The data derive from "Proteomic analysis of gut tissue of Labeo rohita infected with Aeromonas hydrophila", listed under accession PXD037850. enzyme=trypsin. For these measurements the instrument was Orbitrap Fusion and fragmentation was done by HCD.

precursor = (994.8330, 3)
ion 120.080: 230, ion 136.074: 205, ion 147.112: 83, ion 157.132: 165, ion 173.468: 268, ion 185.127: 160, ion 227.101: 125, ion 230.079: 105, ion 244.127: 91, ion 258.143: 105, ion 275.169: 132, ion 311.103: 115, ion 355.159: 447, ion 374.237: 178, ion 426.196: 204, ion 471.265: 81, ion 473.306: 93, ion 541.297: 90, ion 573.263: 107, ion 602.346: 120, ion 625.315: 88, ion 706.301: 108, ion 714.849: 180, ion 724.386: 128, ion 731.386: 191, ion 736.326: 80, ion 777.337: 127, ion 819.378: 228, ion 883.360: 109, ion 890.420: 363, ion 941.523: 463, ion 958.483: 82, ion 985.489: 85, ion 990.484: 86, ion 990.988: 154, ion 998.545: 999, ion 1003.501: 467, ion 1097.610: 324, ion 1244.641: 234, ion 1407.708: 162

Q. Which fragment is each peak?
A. 120.080 = imm. F, 136.074 = imm. Y, 147.112 = y1, 157.132 = a2, 185.127 = b2, 227.101 = internal PE, 258.143 = y2-NH3, 275.169 = y2, 311.103 = internal YM(ox), 355.159 = internal PEQ, 374.237 = y3, 426.196 = internal PEQA, 471.265 = y8^2, 473.306 = y4, 541.297 = b6, 573.263 = internal PEQAF, 602.346 = y5, 731.386 = y6, 736.326 = internal PEQAFY, 819.378 = b8, 890.420 = b9, 941.523 = y8, 958.483 = y17-CH4SO^2, 985.489 = b10-H2O, 990.484 = y17^2, 990.988 = y17^2+i, 998.545 = y9, 1003.501 = b10, 1097.610 = y10, 1244.641 = y11, 1407.708 = y12

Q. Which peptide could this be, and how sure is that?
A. AILGGEYDALPEQAFYM(ox)VGPIEEVVQK (near certain)

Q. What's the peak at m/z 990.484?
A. mz=990.484; ion=y17^2; description=the last 17 residues (PEQAFYMVGPIEEVVQK), charge 2+